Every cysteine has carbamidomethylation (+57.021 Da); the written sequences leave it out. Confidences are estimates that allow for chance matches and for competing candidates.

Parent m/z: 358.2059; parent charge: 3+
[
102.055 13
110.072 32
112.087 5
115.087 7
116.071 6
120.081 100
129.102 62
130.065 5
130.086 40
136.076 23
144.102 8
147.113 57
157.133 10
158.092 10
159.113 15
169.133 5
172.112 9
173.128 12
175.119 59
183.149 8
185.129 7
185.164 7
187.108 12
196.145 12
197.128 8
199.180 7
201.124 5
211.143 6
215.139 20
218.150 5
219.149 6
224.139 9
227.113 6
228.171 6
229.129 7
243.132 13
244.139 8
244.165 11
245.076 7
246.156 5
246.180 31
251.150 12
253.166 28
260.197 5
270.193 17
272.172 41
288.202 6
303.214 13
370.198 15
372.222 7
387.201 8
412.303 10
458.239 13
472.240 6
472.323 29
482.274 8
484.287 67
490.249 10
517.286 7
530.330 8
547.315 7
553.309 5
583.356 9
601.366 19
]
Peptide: LRVDVEDVK
Confidence: very strong
Modified residues: none
Calculated monoisotopic mass: 1071.5924 Da
Mass error: +3.2 ppm
Intensity explained: 34%
Cleavages seen: 5 of 8
Protein: Signal peptidase complex subunit 2 (NCU00965, Q7SGF7)
Taxon: Neurospora crassa
Neutral mass: 1071.596 Da
Fragment ions:
147.113: y1
246.180: y2
490.249: y4
270.193: b2
484.287: b4
583.356: b5
129.102: y1-H2O
130.086: y1-NH3
228.171: y2-H2O
472.240: y4-H2O
253.166: b2-NH3
102.055: E immonium
112.087: R-NH3 immonium

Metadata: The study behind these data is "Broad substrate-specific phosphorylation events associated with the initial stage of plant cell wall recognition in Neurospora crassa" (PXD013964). The sample derives from Neurospora crassa. Conditions of this sample: strain: FGSC 2489; genotype: wild type; medium: Vogel's salts, pre-grown on 2% sucrose; treatment: glucomannodextrins; dose: 2 mM; time: 2 minute. Digestion was done with trypsin. Spectra were acquired on Q Exactive.